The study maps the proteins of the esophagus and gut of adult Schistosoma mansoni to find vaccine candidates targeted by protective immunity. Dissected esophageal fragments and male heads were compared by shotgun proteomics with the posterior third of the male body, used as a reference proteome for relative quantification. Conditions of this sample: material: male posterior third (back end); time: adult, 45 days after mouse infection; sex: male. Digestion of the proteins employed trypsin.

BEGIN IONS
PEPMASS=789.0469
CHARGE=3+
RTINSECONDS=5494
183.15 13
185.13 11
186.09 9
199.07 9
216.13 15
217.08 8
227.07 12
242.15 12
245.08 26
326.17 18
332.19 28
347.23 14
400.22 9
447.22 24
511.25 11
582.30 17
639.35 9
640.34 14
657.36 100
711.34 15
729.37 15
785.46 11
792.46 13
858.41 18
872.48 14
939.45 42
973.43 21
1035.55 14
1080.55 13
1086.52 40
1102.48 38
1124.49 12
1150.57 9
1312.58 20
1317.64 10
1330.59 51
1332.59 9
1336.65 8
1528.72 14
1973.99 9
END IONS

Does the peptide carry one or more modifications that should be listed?
Negative.

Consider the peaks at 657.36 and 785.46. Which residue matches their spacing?
The gap amounts to 128.10; the matching residue is lysine (K) at residue mass 128.09.

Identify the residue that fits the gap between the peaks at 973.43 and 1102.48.
The difference is 129.05, which corresponds to glutamate (E), residue mass 129.04.

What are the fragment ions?
internal GQ at 186.09, internal SK at 216.13, a2 at 217.08, b2-H2O at 227.07, b2 at 245.08, internal PID at 326.17, y3 at 332.19, y4 at 447.22, internal PIDGQ at 511.25, internal PNRVD at 582.30, y6-H2O at 639.35, y6-NH3 at 640.34, y6 at 657.36, internal PNRVDE at 711.34, y7 at 785.46, b7 at 858.41, y8 at 872.48, b8 at 973.43, y9 at 1035.55, b9 at 1102.48, y10 at 1150.57, b11-H2O at 1312.58, b11 at 1330.59, y17 at 1973.99

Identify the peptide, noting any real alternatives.
* EDFPNRVDELDYSKPIDGQK (prob. 99%)

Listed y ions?
y3, y4, y6, y7, y8, y9, y10 and y17.